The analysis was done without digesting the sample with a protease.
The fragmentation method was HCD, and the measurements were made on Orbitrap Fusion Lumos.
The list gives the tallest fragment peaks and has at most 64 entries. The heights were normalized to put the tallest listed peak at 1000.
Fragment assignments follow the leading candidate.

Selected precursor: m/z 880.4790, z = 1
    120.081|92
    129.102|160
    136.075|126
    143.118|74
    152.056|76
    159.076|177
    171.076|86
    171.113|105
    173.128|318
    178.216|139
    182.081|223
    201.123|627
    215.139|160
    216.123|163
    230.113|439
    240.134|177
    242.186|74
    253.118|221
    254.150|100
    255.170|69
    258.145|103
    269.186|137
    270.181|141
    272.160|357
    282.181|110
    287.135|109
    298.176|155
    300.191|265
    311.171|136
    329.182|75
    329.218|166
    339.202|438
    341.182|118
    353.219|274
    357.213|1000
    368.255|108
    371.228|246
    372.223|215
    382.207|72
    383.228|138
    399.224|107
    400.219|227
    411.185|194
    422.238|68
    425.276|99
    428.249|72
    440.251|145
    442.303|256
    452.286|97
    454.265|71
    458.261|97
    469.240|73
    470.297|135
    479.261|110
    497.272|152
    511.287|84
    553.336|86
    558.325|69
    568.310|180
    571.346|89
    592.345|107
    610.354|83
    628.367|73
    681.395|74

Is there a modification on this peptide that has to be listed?
No modifications to list.

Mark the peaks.
y1 +Y (182.08); y2 +A (253.12); y4 +TG (411.19); b2 +SL (201.12); b3 +V (300.19); b4 +G (357.21); b5 +I (470.30); b6 +T (571.35); b7 +G (628.37); b4-H2O (339.20); b5-H2O (452.29); b6-H2O (553.34); b7-H2O (610.35); b8-H2O (681.40); a2 (173.13); a4 (329.22); a5 (442.30); int TGA (230.11); int GIT-H2O (254.15); int LVG (270.18); int GIT (272.16); int GITG (329.18); int VGIT (371.23); imm(Y) (136.08)

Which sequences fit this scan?
SLVGITGAY (confident, 99%)

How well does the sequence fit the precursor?
A theoretical m/z of 880.4775 puts the error at +1.7 ppm.

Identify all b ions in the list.
b2, b3, b4, b5, b6 and b7.

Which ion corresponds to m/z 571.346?
m/z 571.346 is due to b6, that is, the first 6 residues (SLVGIT), charge 1+.

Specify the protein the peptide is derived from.
Transmembrane protein 104 (TMEM104, Q8NE00), residues 420 to 428.